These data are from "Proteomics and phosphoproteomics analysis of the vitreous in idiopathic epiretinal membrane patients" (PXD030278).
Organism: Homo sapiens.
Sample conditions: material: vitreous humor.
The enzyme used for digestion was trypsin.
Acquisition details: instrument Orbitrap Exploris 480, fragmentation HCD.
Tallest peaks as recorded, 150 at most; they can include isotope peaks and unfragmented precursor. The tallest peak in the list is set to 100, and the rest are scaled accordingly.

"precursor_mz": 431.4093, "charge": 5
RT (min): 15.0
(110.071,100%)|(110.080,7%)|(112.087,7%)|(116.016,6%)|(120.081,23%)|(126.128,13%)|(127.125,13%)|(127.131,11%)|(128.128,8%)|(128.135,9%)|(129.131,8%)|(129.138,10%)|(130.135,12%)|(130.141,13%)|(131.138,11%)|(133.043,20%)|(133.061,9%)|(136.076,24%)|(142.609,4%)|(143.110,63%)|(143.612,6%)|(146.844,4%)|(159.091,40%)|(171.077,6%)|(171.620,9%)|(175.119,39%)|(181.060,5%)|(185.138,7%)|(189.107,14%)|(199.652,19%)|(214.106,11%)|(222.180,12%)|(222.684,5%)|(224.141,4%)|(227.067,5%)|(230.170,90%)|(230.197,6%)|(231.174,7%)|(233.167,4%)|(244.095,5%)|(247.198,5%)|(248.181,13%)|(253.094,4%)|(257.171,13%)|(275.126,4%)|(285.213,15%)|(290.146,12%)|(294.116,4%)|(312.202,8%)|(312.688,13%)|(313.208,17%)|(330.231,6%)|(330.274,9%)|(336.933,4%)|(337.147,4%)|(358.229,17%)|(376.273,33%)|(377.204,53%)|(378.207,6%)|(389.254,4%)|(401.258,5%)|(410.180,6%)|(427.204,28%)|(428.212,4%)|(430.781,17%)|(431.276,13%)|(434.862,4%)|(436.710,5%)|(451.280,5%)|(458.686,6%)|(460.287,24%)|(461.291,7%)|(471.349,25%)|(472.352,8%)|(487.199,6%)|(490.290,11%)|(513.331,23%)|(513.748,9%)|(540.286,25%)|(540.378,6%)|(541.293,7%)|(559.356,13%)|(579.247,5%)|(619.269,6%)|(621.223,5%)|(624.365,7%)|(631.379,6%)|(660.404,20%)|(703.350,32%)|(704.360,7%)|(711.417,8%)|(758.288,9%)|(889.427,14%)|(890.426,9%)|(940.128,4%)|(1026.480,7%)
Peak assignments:
175.119 → y(1)
290.146 → y(2)
427.204 → y(3)
214.106 → y(3)++
540.286 → y(4)
703.350 → y(5)
889.427 → y(6)
1026.480 → y(7)
513.748 → y(7)++
377.204 → b(1)
490.290 → b(2)
410.180 → y(3)-NH3
436.710 → y(6)-NH3++
110.071 → imm H
112.087 → imm R-NH3
136.076 → imm Y
159.091 → imm W
230.170 → tag ion
126.128 → reporter
127.125 → reporter
127.131 → reporter
128.128 → reporter
128.135 → reporter
129.131 → reporter
129.138 → reporter
130.135 → reporter
130.141 → reporter
131.138 → reporter
231.174 → tag ion iso1
378.207 → b(1) iso1
541.293 → y(4) iso1
704.360 → y(5) iso1
890.426 → y(6) iso1
Interpretation: (+229.16)-M(+15.99)LQDQEHHWYLHDR (prob. 0.99)
Monoisotopic mass: 2152.0111 Da | Intensity explained: 50% | Cleavages seen: 9 of 13 | Protein: Kallistatin (SERPINA4, P29622) | Species: Homo sapiens | Termini: one end was not made by the enzyme | Residues the ladder does not order: Q3-H7